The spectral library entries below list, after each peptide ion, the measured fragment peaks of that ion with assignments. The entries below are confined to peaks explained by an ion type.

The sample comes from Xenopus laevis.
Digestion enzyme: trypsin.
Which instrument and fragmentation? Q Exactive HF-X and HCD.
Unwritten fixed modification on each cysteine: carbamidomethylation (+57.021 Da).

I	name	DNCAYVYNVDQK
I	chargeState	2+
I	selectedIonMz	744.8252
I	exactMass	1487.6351
[129.102,29] (y1-H2O)
[133.043,72] (imm(C(cam)))
[136.075,61] (imm(Y))
[230.077,51] (b2)
[275.171,40] (y2)
[390.106,38] (b3)
[390.197,34] (y3)
[603.307,37] (y5)
[766.372,100] (y6)
[865.440,62] (y7)
[1028.503,54] (y8)
[1099.540,31] (y9)
Estimated confidence: high, 99%